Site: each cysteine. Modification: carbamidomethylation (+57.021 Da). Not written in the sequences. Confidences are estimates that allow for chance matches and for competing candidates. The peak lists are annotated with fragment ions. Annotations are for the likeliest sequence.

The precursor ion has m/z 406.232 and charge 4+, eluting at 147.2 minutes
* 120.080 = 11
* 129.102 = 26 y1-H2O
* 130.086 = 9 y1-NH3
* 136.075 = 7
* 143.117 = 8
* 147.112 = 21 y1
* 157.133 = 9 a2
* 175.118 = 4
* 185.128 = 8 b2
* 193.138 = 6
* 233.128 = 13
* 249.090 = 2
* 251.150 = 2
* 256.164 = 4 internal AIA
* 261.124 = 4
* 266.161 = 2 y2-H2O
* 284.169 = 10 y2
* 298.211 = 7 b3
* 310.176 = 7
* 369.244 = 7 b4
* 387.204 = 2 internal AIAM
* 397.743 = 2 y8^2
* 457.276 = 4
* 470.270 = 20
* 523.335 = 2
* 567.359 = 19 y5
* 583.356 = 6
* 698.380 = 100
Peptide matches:
1. LAIAMAQEGGIGIIHK [good]
Chemical formula: C72H124N20O20S | Cleavages seen: 7 of 15 | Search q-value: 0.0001 | From protein: Inosine-5'-monophosphate dehydrogenase (guaB, Q88P22) | Location: 57-72 | Species: Pseudomonas putida | Measured neutral mass: 1620.899 Da

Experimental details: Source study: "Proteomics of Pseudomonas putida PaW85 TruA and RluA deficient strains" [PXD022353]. This one is from Pseudomonas putida KT2440. Sample conditions: strain: PaW85 (KT2440 isogenic); material: whole cells; genotype: truA deletion; medium: M9 glucose + casamino acids; time: mid-log phase. The protease here was trypsin. Instrument | LTQ Orbitrap XL.